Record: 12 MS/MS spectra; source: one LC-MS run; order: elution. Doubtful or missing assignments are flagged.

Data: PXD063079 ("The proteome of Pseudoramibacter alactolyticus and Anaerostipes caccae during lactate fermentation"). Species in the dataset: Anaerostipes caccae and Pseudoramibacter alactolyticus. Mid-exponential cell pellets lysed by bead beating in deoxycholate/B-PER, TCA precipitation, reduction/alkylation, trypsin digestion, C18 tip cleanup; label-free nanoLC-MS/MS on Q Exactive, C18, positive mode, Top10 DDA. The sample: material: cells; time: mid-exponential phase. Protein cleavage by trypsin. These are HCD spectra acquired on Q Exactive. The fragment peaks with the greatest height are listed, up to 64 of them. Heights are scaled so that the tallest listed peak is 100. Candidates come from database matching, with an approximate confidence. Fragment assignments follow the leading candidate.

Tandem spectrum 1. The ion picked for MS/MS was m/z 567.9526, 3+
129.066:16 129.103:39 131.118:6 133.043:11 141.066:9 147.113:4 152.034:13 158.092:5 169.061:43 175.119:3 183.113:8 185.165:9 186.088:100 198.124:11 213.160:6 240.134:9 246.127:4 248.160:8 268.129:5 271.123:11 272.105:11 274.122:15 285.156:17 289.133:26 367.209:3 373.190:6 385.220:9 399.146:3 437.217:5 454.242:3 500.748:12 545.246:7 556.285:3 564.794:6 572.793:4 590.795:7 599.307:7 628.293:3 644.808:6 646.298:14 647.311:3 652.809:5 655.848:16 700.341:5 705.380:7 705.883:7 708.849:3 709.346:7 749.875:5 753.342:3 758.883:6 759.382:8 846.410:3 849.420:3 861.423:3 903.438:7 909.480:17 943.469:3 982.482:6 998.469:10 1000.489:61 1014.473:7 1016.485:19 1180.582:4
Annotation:
m/z 129.10: y1-H2O
m/z 133.04: immonium C(cam)
m/z 147.11: y1
m/z 158.09: a2
m/z 169.06: b2-NH3
m/z 185.17: internal VL-CO
m/z 186.09: b2
m/z 213.16: internal VL
m/z 246.13: internal LC[+57.0215]-CO
m/z 248.16: y2
m/z 268.13: b3-NH3
m/z 274.12: internal LC[+57.0215]
m/z 285.16: b3
m/z 289.13: internal C[+57.0215]K
m/z 367.21: y3-H2O
m/z 373.19: internal VLC[+57.0215]
m/z 385.22: y3
m/z 399.15: internal TC[+57.0215]H
m/z 545.25: y4
m/z 572.79: y10^2+
m/z 628.29: y5-H2O
m/z 646.30: y5
m/z 652.81: y11^2+
m/z 700.34: y12-H2O^2+
m/z 709.35: y12^2+
m/z 749.88: y13-H2O^2+
m/z 758.88: y13^2+
m/z 759.38: y6
m/z 846.41: y7
m/z 903.44: y8
m/z 943.47: b9
m/z 998.47: y9-H2O
m/z 1016.49: y9
Ranked matches:
- GQVLC[+57.0215]KP[+15.9949]GSITC[+57.0215]HTK (very weak)

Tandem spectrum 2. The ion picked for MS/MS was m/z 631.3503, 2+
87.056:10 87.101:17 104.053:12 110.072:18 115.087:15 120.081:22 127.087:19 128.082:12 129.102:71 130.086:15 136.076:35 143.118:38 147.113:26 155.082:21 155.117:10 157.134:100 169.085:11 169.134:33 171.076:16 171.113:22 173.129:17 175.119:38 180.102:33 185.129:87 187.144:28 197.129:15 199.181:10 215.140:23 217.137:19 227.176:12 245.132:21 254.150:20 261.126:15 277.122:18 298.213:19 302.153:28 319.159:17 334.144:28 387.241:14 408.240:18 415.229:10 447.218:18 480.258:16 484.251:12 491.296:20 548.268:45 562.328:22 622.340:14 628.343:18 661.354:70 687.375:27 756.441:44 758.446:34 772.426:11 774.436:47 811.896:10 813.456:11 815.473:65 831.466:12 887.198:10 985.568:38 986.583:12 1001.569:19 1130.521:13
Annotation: none
Ranked matches: not identified

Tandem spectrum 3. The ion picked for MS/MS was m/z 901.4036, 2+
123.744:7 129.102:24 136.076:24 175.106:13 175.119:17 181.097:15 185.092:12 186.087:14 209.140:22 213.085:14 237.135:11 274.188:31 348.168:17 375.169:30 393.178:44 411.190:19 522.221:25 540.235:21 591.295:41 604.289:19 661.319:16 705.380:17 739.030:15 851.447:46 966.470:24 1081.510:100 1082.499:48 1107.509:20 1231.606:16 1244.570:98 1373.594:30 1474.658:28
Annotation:
m/z 136.08: immonium Y
m/z 175.12: y1
m/z 274.19: y2
m/z 411.19: b4-H2O
m/z 540.24: b5-H2O
m/z 591.30: y5
m/z 851.45: y7
m/z 966.47: y8
m/z 1081.51: y9
m/z 1244.57: y10
m/z 1373.59: y11
m/z 1474.66: y12
Ranked matches:
- EPTTEYN[+0.9840]DFIMGEVR (very strong)

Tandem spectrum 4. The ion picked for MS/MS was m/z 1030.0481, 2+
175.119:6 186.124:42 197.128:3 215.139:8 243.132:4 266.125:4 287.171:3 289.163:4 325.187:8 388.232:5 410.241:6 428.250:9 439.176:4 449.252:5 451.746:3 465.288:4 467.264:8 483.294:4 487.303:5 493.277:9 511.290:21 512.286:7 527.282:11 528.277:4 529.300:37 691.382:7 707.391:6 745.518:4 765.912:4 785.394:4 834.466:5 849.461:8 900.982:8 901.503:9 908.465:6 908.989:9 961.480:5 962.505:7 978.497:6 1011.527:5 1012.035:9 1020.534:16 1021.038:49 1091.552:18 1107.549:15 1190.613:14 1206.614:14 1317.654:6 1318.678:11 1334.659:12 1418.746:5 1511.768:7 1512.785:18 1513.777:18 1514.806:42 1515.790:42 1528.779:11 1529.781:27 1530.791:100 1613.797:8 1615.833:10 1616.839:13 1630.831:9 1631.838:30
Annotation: none
Ranked matches: not identified

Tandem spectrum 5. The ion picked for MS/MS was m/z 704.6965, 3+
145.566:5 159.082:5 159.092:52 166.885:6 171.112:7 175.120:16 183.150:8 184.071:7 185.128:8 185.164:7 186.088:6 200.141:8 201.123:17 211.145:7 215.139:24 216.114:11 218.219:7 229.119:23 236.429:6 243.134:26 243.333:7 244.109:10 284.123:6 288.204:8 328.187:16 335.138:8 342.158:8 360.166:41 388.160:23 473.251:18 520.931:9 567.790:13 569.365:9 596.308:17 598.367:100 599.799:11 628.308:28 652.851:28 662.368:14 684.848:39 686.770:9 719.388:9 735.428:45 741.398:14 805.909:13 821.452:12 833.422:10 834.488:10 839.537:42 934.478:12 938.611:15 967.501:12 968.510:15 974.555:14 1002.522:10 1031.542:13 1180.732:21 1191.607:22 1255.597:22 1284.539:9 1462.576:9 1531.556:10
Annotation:
m/z 159.09: immonium W
m/z 175.12: y1
m/z 184.07: b3-H2O
m/z 288.20: y2
m/z 360.17: a4
m/z 388.16: b4
m/z 596.31: y11-CH4SO^2+
m/z 598.37: y5
m/z 599.80: y10^2+
m/z 628.31: y11^2+
m/z 652.85: y12-CH4SO^2+
m/z 684.85: y12^2+
m/z 735.43: y6
m/z 741.40: y13^2+
m/z 805.91: y14^2+
m/z 834.49: y7
m/z 974.56: y9-CH4SO
m/z 1191.61: y11-CH4SO
m/z 1255.60: y11
Ranked matches:
- GSGWIEILGC[+57.0215]GM[+15.9949]VHPNVLR picked at isotope +1 (strong)

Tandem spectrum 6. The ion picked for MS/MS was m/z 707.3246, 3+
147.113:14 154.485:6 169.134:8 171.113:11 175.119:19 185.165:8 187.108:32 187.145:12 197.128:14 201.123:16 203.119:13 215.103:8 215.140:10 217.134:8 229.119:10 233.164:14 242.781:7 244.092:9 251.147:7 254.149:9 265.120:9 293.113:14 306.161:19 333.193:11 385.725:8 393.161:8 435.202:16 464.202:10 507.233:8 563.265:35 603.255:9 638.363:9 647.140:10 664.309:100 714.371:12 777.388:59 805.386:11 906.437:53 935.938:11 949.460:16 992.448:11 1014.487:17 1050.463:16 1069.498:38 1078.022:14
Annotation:
m/z 175.12: y1
m/z 187.15: internal LT-CO
m/z 197.13: internal LT-H2O
m/z 215.14: internal LT
m/z 244.09: internal DGA
m/z 265.12: internal YE-CO
m/z 293.11: internal YE
m/z 306.16: y2
m/z 393.16: b3
m/z 435.20: y3
m/z 464.20: b4
m/z 563.27: y4
m/z 664.31: y5
m/z 777.39: y6
m/z 906.44: y7
m/z 1050.46: b10
m/z 1069.50: y8
Ranked matches:
- FMNALTEDGAYEITQEMR picked at isotope +1 (very strong)

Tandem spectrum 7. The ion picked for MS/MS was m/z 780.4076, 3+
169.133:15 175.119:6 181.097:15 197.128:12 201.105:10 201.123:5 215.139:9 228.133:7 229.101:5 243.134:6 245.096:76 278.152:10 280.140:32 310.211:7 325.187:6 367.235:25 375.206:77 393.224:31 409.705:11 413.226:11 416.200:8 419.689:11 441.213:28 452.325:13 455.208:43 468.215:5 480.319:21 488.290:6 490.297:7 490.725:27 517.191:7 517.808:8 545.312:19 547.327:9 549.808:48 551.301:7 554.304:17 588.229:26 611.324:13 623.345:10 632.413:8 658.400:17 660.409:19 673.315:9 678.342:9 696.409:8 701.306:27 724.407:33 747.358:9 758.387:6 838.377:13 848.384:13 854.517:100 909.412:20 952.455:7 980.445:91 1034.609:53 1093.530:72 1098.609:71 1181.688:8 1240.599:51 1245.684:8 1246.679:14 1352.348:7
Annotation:
m/z 169.13: internal PV-CO
m/z 197.13: internal PV
m/z 201.11: internal PM-CO
m/z 229.10: internal PM
m/z 245.10: internal PM[+15.9949]
m/z 278.15: y2
m/z 280.14: b3
m/z 310.21: internal PVI
m/z 367.24: internal PVIG
m/z 375.21: y3
m/z 393.22: b4
m/z 416.20: internal C[+57.0215]AAL
m/z 419.69: b8^2+
m/z 455.21: b9^2+
m/z 480.32: internal PVIGI
m/z 488.29: y4
m/z 490.73: b10^2+
m/z 517.19: internal PGMC[+57.0215]A
m/z 517.81: y10-CH4SO^2+
m/z 545.31: y5
m/z 549.81: y10^2+
m/z 554.30: internal PM[+15.9949]PVI
m/z 588.23: internal PGMC[+57.0215]AA
m/z 611.32: internal PM[+15.9949]PVIG
m/z 623.35: y11^2+
m/z 658.40: y6
m/z 678.34: b7
m/z 838.38: b8
m/z 854.52: y8
m/z 909.41: b9
m/z 952.46: a10
m/z 980.45: b10
m/z 1034.61: y10-CH4SO
m/z 1093.53: b11
m/z 1098.61: y10
m/z 1240.60: b12
m/z 1245.68: y11
m/z 1246.68: y11 isotope
Ranked matches:
- AAHLPGMC[+57.0215]AALFPM[+15.9949]PVIGIPMK picked at isotope +1 (strong)
- AAHLPGMC[+57.0215]AALFP[+15.9949]MPVIGIPMK picked at isotope +1 (very weak)

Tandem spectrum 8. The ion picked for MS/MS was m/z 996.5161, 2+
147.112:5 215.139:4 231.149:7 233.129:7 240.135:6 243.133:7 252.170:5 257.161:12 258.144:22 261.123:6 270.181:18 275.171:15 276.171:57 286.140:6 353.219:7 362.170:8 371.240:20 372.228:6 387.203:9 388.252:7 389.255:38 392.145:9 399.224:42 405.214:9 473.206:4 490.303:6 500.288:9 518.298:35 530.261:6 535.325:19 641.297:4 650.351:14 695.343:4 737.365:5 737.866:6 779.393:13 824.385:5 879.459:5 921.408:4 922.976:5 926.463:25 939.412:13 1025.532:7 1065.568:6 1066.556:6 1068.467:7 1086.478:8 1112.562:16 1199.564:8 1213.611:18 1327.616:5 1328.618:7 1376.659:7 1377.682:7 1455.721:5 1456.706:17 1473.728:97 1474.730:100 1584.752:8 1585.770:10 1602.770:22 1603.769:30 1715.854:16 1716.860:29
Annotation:
m/z 147.11: y1
m/z 215.14: internal IE-CO
m/z 233.13: internal PY-CO
m/z 243.13: internal IE
m/z 257.16: y2-H2O
m/z 258.14: y2-NH3
m/z 261.12: internal PY
m/z 275.17: y2
m/z 276.17: b2
m/z 362.17: internal PYT
m/z 371.24: b3-H2O
m/z 372.23: b3-NH3
m/z 388.25: y3
m/z 389.26: b3
m/z 392.15: internal FED
m/z 490.30: a4
m/z 500.29: b4-H2O
m/z 518.30: b4
m/z 535.33: y4
m/z 650.35: y5
m/z 695.34: internal PYTSVF
m/z 737.37: y12^2+
m/z 737.87: y12^2+ isotope
m/z 779.39: y6
m/z 879.46: b7
m/z 926.46: y7
m/z 1025.53: y8
m/z 1065.57: b9
m/z 1112.56: y9
m/z 1213.61: y10
m/z 1455.72: y12-H2O
m/z 1456.71: b12
m/z 1473.73: y12
m/z 1474.73: y12 isotope
m/z 1584.75: y13-H2O
m/z 1585.77: b13-H2O
m/z 1602.77: y13
m/z 1603.77: b13
m/z 1715.85: y14
m/z 1716.86: b14
Ranked matches:
- FKIEPYTSVFEDFIQK picked at isotope +1 (very strong)

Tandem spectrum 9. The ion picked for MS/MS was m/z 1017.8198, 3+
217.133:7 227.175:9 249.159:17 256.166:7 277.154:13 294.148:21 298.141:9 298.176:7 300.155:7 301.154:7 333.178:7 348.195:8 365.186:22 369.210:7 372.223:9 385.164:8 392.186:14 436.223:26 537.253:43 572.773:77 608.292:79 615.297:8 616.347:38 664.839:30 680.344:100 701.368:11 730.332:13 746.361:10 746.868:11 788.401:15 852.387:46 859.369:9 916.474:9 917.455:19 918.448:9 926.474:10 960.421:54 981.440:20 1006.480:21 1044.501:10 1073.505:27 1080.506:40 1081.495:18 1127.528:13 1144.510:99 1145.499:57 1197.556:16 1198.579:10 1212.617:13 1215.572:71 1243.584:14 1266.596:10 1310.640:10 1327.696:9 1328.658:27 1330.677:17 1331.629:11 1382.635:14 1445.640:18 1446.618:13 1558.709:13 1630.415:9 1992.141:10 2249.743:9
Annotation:
m/z 249.16: internal LY-CO
m/z 256.17: internal IAA
m/z 277.15: internal LY
m/z 294.15: y2
m/z 298.18: b3
m/z 348.20: internal ALY
m/z 365.19: y3
m/z 372.22: y4-CH4SO
m/z 436.22: y4
m/z 615.30: b6
m/z 616.35: y6-CH4SO
m/z 680.34: y6
m/z 730.33: b7
m/z 852.39: y8
m/z 960.42: b9
m/z 981.44: y9
m/z 1073.51: b10
m/z 1080.51: y10-CH4SO
m/z 1144.51: y10
m/z 1197.56: b12-H2O
m/z 1215.57: b12
m/z 1243.58: y11
m/z 1266.60: y12-CH4SO
m/z 1310.64: b13-H2O
m/z 1328.66: b13
m/z 1445.64: y13
m/z 1558.71: y14
Ranked matches:
- TPVSETDTEIAALYLDSVYEGDPFAAM[+15.9949]K picked at isotope +2 (very strong)

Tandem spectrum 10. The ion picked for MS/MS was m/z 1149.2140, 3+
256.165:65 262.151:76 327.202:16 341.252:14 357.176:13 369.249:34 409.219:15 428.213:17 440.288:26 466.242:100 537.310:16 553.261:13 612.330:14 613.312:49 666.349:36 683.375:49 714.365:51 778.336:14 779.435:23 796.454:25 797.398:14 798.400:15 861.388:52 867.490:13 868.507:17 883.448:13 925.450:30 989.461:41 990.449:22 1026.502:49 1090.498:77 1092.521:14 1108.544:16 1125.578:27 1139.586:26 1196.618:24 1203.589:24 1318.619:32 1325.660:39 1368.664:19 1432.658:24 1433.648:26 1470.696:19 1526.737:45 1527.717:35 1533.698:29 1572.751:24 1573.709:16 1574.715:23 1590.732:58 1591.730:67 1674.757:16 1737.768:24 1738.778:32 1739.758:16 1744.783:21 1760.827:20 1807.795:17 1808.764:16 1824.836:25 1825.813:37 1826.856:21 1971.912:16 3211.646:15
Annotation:
m/z 256.17: b3
m/z 262.15: y2
m/z 341.25: a4
m/z 357.18: internal NEI
m/z 369.25: b4
m/z 409.22: y3
m/z 428.21: internal LANE
m/z 440.29: b5
m/z 466.24: y4
m/z 537.31: b6-NH3
m/z 613.31: y5
m/z 666.35: b7-NH3
m/z 683.38: b7
m/z 714.37: y6
m/z 779.44: b8-NH3
m/z 796.45: b8
m/z 797.40: y7-CH4SO
m/z 798.40: y7-CH4SO isotope
m/z 861.39: y7
m/z 867.49: b9
m/z 925.45: y8-CH4SO
m/z 989.46: y8
m/z 1026.50: y9-CH4SO
m/z 1090.50: y9
m/z 1108.54: b11-NH3
m/z 1125.58: b11
m/z 1139.59: y10-CH4SO
m/z 1196.62: b12
m/z 1203.59: y10
m/z 1318.62: y11
m/z 1325.66: b13
m/z 1368.66: y12-CH4SO
m/z 1432.66: y12
m/z 1533.70: y13
m/z 1573.71: y14-NH3
m/z 1574.72: y14-NH3 isotope
m/z 1590.73: y14
m/z 1591.73: y14 isotope
m/z 1737.77: y15
m/z 1738.78: y15 isotope
m/z 1760.83: y16-CH4SO
m/z 1807.80: y16-NH3
m/z 1824.84: y16
m/z 1971.91: y17
Ranked matches:
- AALLANEIAEEAEFFSFGTNDLTQM[+15.9949]TFGFSR picked at isotope +2 (very strong)

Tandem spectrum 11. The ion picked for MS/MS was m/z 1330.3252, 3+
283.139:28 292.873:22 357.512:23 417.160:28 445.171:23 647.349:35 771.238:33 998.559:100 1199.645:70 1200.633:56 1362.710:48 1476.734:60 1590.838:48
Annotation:
m/z 283.14: internal PNA
m/z 998.56: y10
m/z 1199.65: y12
m/z 1362.71: y13
m/z 1476.73: y14
Ranked matches:
- SIGGVIEILDYMEQYSPNAWMLNYSNPAAIVAEATR picked at isotope +2 (weak)

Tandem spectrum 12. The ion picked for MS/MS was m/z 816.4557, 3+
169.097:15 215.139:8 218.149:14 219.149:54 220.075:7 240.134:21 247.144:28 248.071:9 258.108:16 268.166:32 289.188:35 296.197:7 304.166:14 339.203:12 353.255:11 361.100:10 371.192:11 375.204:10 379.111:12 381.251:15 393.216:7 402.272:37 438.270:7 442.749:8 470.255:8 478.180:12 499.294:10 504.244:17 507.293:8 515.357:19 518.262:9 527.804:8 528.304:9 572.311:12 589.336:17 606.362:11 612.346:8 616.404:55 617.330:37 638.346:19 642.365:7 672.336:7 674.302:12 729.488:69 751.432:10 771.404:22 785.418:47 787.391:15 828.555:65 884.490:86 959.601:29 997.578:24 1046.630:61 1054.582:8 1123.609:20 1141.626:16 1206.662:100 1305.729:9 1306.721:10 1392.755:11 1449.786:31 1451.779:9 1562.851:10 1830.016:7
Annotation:
m/z 169.10: internal PA
m/z 215.14: internal IT
m/z 218.15: y2
m/z 219.15: a2
m/z 220.08: internal C[+57.0215]S-CO
m/z 247.14: b2
m/z 248.07: internal C[+57.0215]S
m/z 258.11: internal GAE
m/z 268.17: internal PAV
m/z 289.19: y3
m/z 304.17: b3
m/z 361.10: internal C[+57.0215]SM-H2O
m/z 371.19: internal GAEL
m/z 375.20: b4
m/z 379.11: internal C[+57.0215]SM
m/z 381.25: internal LPAV
m/z 402.27: y4
m/z 438.27: internal PAVIG
m/z 478.18: internal VC[+57.0215]SM
m/z 504.24: b5
m/z 515.36: y5
m/z 589.34: a6
m/z 616.40: y6
m/z 617.33: b6
m/z 729.49: y7
m/z 785.42: b8
m/z 828.56: y8
m/z 884.49: b9
m/z 959.60: y9
m/z 997.58: b10
m/z 1046.63: y10
m/z 1123.61: b12-H2O
m/z 1141.63: b12
m/z 1206.66: y11
m/z 1305.73: y12
m/z 1306.72: y12 isotope
m/z 1392.76: y13
m/z 1449.79: y14
m/z 1830.02: y18
Ranked matches:
- FVGAELPAVIGSVC[+57.0215]SMVITILAAK picked at isotope +1 (very strong)